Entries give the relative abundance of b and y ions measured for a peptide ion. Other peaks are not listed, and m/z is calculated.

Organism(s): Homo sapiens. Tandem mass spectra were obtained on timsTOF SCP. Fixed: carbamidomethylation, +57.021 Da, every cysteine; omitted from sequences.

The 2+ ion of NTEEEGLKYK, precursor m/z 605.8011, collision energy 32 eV
310.176 100 y2+
345.140 25 b3+
438.271 77 y3+
474.183 20 b4+
551.355 30 y4+
603.226 47 b5+
608.377 38 y5+
660.247 22 b6+
737.419 68 y6+
866.462 53 y7+
995.504 24 y8+
1064.490 15 b9+

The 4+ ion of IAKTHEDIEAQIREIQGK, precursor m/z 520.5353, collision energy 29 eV
332.193 72 y3+
340.690 31 b6++
398.203 40 b7++
414.271 17 b4+
422.256 34 y7++
445.277 7 y4+
486.285 31 y8++
519.267 24 b9++
521.804 76 y9++
551.330 21 b5+
586.325 70 y10++
618.815 24 b11++
642.867 31 y11++
700.381 100 y12++
730.421 26 y6+
753.407 12 b13++
764.902 66 y13++
795.400 73 b7+
817.928 26 b14++
833.431 72 y14++
843.505 26 y7+
883.955 8 y15++
908.484 8 b8+
938.500 21 b16++
971.563 9 y8+
1037.526 25 b9+
1042.600 25 y9+
1171.643 21 y10+
1284.727 21 y11+

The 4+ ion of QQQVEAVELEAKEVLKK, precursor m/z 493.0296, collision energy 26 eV
244.184 100 y4++
257.124 61 b2+
275.208 36 y2+
385.183 46 b3+
388.292 46 y3+
472.792 27 y8++
484.251 62 b4+
487.360 68 y4+
529.334 55 y9++
593.856 51 y10++
613.294 41 b5+
616.403 9 y5+
643.390 61 y11++
678.909 33 y12++
684.331 9 b6+
744.498 27 y6+
815.535 27 y7+
944.578 48 y8+

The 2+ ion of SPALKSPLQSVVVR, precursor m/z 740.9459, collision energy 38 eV
256.129 100 b3+
369.213 50 b4+
373.256 55 y3+
472.324 52 y4+
497.308 100 b5+
559.356 41 y5+
584.340 61 b6+
687.415 39 y6+
897.552 54 y8+
984.584 34 y9+
1112.679 9 y10+
1225.763 23 y11+

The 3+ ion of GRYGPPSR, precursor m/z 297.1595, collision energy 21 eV
262.151 16 y2+
359.204 100 y3+
377.193 12 b3+
434.215 53 b4+
456.257 39 y4+

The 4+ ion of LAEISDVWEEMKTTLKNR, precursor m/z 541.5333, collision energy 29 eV
289.162 21 y2+
314.171 23 b3+
417.257 27 y3+
530.341 10 y4+
560.811 100 y9++
625.332 70 y10++
629.314 35 b6+
631.389 10 y5+
718.372 71 y11++
728.383 79 b7+
732.436 68 y6+
767.906 52 y12++
825.419 58 y13++
860.531 38 y7+
868.935 90 y14++
925.477 87 y15++
991.572 77 y8+
1120.614 48 y9+

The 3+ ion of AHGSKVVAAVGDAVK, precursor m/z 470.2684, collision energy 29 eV
209.103 48 b2+
246.181 32 y2+
266.125 38 b3+
290.664 54 b6++
294.671 49 y6++
317.218 42 y3+
340.198 47 b7++
353.157 46 b4+
415.243 21 y9++
481.252 36 b5+
489.267 64 y5+
489.280 61 b11++
528.824 65 y11++
546.793 51 b12++
572.340 64 y12++
580.320 77 b6+
588.335 100 y6+
659.372 42 y7+
679.389 41 b7+
730.409 75 y8+
750.426 32 b8+
821.463 29 b9+
829.478 24 y9+
928.546 34 y10+

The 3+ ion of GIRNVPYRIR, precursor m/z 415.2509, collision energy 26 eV
288.203 87 y2+
304.187 68 y4++
319.193 53 b6++
327.214 84 b3+
352.714 98 y5++
402.248 80 y6++
441.257 83 b4+
444.304 27 y3+
459.269 100 y7++
535.317 54 b9++
540.325 74 b5+
607.367 41 y4+
704.420 41 y5+
800.441 19 b7+

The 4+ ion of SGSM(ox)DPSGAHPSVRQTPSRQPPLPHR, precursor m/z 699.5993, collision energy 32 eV
232.093 100 b3+
379.128 87 b4+
409.231 70 y3+
494.155 93 b5+
619.367 60 y5+
707.389 70 y12++

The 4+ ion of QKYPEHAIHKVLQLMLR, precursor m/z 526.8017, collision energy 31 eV
288.203 40 y2+
419.243 67 y3+
420.224 49 b3+
500.820 34 y8++
532.328 96 y4+
552.783 21 b9++
569.350 20 y9++
625.892 57 y10++
660.386 93 y5+
661.410 60 y11++
773.470 100 y6+
794.461 61 y13++
842.988 19 y14++
843.478 43 b14++
872.539 69 y7+
1000.634 81 y8+

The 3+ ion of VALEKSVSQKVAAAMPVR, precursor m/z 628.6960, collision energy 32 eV
284.197 41 b3+
371.240 39 y3+
413.239 12 b4+
471.766 18 b9++
471.781 36 y9++
502.281 11 y4+
535.814 22 b10++
541.334 22 b5+
573.318 29 y5+
579.327 60 y11++
585.348 37 b11++
620.867 40 b12++
628.366 37 b6+
628.861 37 y12++
644.355 100 y6+
672.377 51 y13++
715.392 58 y7+
727.435 31 b7+
736.424 37 y14++
757.424 55 b15++
800.946 12 y15++
814.460 51 y8+
814.467 31 b8+
857.488 34 y16++
942.525 12 b9+
942.555 24 y9+
1070.614 16 y10+
1256.714 30 y12+

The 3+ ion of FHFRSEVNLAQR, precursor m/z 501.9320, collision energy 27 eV
285.135 51 b2+
303.178 36 y2+
374.215 100 y3+
487.299 34 y4+
601.342 48 y5+
610.331 93 y10++
675.336 54 b5+
678.860 35 y11++
804.379 35 b6+
829.453 40 y7+
903.447 72 b7+
916.485 39 y8+
1017.490 34 b8+